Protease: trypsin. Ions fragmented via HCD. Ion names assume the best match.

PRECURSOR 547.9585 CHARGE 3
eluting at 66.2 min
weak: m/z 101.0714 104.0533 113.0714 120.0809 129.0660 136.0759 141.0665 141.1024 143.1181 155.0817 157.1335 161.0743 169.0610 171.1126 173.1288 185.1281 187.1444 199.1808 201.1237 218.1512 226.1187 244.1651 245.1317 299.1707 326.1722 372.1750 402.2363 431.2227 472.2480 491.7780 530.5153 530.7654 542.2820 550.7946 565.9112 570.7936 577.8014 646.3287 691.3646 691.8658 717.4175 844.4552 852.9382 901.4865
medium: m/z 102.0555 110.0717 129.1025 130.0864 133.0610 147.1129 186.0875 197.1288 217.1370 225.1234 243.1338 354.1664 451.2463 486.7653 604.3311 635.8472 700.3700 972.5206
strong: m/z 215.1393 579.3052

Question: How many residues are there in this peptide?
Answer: It has 16 residues.

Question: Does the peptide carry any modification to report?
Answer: Nope.

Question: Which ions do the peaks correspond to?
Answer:
ion	m/z
y1	147.1129
y2	218.1512
y4	402.2363
y9	901.4865
y9^2+	451.2463
y10	972.5206
y10^2+	486.7653
y11^2+	550.7946
y12^2+	579.3052
y13^2+	635.8472
y14^2+	700.3700
b2	243.1338
b3	372.1750
b5	542.2820
y1-18	129.1025
y1-17	130.0864
y2-17	201.1237
y12-17^2+	570.7936
y14-18^2+	691.3646
b2-18	225.1234
b3-18	354.1664
a1	102.0555
a2	215.1393
int. AG	129.0660
int. IG-28	143.1181
int. IG	171.1126
int. GQ	186.0875
int. IGQ	299.1707
imm. Q	101.0714
y14-18^2+ 13C	691.8658

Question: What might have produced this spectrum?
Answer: ELEIGQAGSQRAPSAK - 99%

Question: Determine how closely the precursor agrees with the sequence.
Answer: Calculated m/z 547.9567 implies an error of +3.3 ppm.